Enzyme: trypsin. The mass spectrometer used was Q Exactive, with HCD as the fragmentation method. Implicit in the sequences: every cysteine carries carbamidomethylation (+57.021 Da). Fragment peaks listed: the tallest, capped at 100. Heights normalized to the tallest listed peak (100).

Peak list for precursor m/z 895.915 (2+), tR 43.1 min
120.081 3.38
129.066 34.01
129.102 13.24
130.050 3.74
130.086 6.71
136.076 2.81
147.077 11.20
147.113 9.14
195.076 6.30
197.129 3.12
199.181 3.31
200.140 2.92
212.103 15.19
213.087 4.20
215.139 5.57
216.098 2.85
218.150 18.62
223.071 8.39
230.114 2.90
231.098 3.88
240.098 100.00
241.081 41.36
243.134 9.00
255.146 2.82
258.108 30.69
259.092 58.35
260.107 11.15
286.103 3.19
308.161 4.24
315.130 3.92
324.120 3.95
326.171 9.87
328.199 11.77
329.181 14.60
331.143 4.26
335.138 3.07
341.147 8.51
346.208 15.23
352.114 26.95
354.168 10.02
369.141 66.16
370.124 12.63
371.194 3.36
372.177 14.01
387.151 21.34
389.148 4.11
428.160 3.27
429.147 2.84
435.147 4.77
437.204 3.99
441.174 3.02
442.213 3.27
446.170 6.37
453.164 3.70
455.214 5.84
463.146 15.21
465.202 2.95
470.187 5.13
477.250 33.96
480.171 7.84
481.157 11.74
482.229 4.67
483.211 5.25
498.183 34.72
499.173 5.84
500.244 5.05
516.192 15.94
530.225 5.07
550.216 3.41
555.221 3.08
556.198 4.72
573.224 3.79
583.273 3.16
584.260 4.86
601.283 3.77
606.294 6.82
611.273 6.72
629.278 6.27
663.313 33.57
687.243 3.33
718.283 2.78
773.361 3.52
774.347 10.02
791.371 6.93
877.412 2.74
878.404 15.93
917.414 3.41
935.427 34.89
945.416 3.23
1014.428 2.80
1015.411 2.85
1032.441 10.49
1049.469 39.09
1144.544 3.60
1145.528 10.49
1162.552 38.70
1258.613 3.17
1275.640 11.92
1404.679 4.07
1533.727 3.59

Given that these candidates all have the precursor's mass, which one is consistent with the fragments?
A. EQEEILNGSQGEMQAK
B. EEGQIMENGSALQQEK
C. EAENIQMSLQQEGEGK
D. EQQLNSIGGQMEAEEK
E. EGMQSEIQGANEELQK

Answer: A (EQEEILNGSQGEMQAK). Tally of matched b and y ions: 18 for A, 2 for B, 2 for C, 3 for D and 3 for E.

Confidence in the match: 99%
Marked peaks: 240.098 is b2-18, 369.141 is b3-18, 259.092 is internal EE, 241.081 is b2-17, 1049.469 is y10, 1162.552 is y11, 935.427 is y9, 498.183 is b4-18, 477.250 is y4, 663.313 is y6, 258.108 is b2, 387.151 is b3, 218.150 is y2, 516.192 is b4, 878.404 is y8, 346.208 is y3, 329.181 is y3-17, 372.177 is internal EEI, 129.102 is y1-18, 370.124 is b3-17, 1275.640 is y12, 328.199 is y3-18, 260.107 is internal MQ, 1032.441 is y10-17, 1145.528 is y11-17, 774.347 is y7-17, 354.168 is internal EEI-18, 147.113 is y1, 243.134 is internal EI, 791.371 is y7, 606.294 is y5, 611.273 is b5-18, 130.086 is y1-17, 446.170 is internal QGEM, 629.278 is b5, 499.173 is b4-17, 215.139 is internal EI-28, 331.143 is internal MQA, 389.148 is internal EMQ, 1404.679 is y13, 315.130 is internal QGE, 231.098 is internal EE-28, 601.283 is a5, 1144.544 is y11-18, 1533.727 is y14, 773.361 is y7-18, 917.414 is y9-18, 1258.613 is y12-17, 200.140 is y2-18, 230.114 is a2, 216.098 is internal SQ